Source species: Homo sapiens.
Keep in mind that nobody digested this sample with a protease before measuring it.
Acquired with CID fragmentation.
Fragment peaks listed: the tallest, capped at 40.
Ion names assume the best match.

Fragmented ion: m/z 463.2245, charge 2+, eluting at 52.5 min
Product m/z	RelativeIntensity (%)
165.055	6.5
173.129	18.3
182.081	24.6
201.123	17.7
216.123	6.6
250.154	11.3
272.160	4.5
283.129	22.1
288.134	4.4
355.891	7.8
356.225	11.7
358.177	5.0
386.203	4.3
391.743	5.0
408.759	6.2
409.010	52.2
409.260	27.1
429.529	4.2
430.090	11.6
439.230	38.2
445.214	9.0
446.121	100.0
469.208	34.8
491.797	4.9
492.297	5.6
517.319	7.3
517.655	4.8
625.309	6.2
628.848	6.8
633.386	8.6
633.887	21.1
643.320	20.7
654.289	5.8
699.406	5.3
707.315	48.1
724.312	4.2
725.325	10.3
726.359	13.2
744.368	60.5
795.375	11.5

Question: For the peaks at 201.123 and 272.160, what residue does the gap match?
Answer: Here the gap is 71.037, a match for alanine (A) with its residue mass of 71.037.

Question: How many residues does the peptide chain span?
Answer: Its length is 9 residues.

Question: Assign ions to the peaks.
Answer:
a2 173.129
y1 182.081
b2 201.123
b3 272.160
y2 283.129
int WT 288.134
b5 386.203
b6-H2O 439.230
y3 469.208
b7-H2O 625.309
b7 643.320
y6 654.289
y7-H2O 707.315
y7 725.325
b8-H2O 726.359
b8 744.368

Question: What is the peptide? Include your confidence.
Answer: TVAGGAWTY (very high, 99%)

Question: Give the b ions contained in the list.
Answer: b2, b3, b5, b7 and b8.

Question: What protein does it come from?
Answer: Large ribosomal subunit protein eL43 (RPL37A, P61513), residues 63 to 71.